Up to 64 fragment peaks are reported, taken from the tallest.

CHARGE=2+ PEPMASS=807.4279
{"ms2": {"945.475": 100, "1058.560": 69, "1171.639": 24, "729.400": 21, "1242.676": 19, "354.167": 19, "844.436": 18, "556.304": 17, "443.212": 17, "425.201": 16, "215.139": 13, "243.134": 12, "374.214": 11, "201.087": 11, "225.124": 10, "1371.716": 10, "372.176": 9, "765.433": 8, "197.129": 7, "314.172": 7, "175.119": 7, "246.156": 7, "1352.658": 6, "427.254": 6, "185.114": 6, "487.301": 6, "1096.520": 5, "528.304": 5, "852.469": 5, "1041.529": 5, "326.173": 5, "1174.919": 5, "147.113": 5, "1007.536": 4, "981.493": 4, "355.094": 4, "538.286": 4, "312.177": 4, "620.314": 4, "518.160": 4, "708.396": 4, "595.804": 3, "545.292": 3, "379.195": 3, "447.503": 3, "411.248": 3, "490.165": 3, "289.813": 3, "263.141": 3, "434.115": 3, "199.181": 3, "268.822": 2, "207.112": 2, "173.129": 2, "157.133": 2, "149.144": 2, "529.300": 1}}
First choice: ELEALITDNQIQAR
Probability correct: 99%
Mods: none; Chemical formula: C68H116N20O25; Calculated mass: 1612.8420 Da; Precursor mass error: -0.5 ppm; Intensity explained: 80%; Bonds covered: 11 of 13; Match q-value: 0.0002; Protein: COP9 signalosome complex subunit 1 (CSN1, P45432); Taxon: Arabidopsis thaliana
Matched peaks:
175.119  y1
201.087  int(EA)
215.139  a2
225.124  b2-18
243.134  b2
246.156  y2
314.172  int(LEA)
354.167  b3-18
372.176  b3
374.214  y3
425.201  b4-18
427.254  int(LEAL)
443.212  b4
487.301  y4
528.304  a5
538.286  b5-18
556.304  b5
729.400  y6
844.436  y7
945.475  y8
981.493  b9-18
1041.529  y9-17
1058.560  y9
1171.639  y10
1242.676  y11
1371.716  y12

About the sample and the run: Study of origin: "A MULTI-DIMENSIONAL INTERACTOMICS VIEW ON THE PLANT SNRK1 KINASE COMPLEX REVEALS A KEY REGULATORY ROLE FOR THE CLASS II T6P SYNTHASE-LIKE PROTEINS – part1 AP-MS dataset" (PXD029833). Taxon: Arabidopsis thaliana. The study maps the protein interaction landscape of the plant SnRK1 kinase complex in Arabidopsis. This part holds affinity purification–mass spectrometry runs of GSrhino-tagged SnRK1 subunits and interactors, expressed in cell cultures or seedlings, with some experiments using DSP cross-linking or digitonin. Proteins were proteolysed with trypsin.